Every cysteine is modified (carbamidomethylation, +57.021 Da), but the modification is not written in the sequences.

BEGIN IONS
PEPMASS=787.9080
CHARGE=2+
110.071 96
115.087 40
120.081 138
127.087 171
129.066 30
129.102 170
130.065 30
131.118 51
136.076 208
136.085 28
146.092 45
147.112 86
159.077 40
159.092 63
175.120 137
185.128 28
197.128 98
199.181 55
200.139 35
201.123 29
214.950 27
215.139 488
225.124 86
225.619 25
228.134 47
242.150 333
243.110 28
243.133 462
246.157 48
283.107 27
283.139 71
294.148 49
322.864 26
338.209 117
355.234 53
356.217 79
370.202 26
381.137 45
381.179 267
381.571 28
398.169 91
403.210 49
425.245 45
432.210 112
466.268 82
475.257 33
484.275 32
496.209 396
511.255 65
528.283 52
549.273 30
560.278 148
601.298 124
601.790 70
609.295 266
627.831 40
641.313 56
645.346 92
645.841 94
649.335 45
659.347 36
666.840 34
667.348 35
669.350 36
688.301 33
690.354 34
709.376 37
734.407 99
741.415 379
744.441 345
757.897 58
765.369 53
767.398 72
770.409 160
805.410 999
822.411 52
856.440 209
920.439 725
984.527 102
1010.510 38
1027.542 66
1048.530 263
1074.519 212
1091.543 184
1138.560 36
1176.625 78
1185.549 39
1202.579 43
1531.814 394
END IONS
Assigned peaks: y1-H2O at 129.102, y1 at 147.112, PV internal at 197.128, a2 at 215.139, b2-H2O at 225.124, LQ internal at 242.150, b2 at 243.133, y2 at 294.148, b3-H2O at 338.209, ILQ internal at 355.234, b3 at 356.217, y3 at 381.179, y7^2+ at 403.210, y4-CH4SO at 432.210, b4-H2O at 466.268, b8-NH3^2+ at 475.257, b4 at 484.275, y4 at 496.209, y10-H2O^2+ at 601.298, y10-NH3^2+ at 601.790, y5 at 609.295, y11^2+ at 666.840, y6-H2O at 690.354, y7-CH4SO at 741.415, b6 at 770.409, y7 at 805.410, y8-CH4SO at 856.440, y8 at 920.439, y9-CH4SO at 1027.542, y9-NH3 at 1074.519, y9 at 1091.543, b10-H2O at 1176.625, y10-NH3 at 1202.579
Proposed peptide: EILQK[Carbamyl]DPVIDSM[Oxidation]K
Chance of being right: 90%
Modifications: carbamylation on K5 and oxidation on M12
Calculated mass: 1573.8022 Da
Matched intensity: 62%
Backbone bonds with an ion: 10 of 12
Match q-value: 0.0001
Protein's organism: Pseudomonas aeruginosa
Measured neutral mass: 1573.801 Da

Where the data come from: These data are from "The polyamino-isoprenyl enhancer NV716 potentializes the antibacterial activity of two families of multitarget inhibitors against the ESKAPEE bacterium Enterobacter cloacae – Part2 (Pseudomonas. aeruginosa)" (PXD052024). organism=Pseudomonas aeruginosa BWHPSA046. Sample details: strain: PAO1; material: total cell lysate; extract: streptavidin enrichment of desthiobiotin-clicked proteins. The proteins were cleaved with trypsin. Instrument of acquisition: Q Exactive Plus. The software merged each recognised isotope cluster into one peak at charge 1.